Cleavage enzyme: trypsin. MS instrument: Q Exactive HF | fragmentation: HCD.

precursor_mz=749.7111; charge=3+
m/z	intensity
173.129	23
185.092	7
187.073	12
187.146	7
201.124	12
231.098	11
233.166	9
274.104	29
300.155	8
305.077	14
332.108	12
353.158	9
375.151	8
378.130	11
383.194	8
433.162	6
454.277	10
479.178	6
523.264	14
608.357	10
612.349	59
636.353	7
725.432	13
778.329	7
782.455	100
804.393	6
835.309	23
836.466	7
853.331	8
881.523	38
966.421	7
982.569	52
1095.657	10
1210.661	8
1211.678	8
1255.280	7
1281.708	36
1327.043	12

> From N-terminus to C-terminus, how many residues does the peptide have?
Peptide length = 22 residues.

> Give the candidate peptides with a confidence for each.
SGETTDDFIADLTVGLGTGHIK (confidence 99%)

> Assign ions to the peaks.
454.28,y4
612.35,y6
725.43,y7
782.46,y8
881.52,y9
982.57,y10
1095.66,y11
1281.71,y13
274.10,b3
375.15,b4
853.33,b8
966.42,b9
835.31,b8-H2O
173.13,internal TV-CO
187.07,internal GE
201.12,internal TV
231.10,internal ET
300.16,internal IAD
332.11,internal TDD
353.16,internal GTGH
378.13,internal DDF
479.18,internal TDDF

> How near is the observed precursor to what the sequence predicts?
+2.1 ppm, based on a calculated m/z of 749.7095.

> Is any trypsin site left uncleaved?
No missed sites.

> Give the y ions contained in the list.
y4, y6, y7, y8, y9, y10, y11 and y13.

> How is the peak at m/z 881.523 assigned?
m/z 881.523 corresponds to y9, i.e. the last 9 residues (VGLGTGHIK), charge 1+.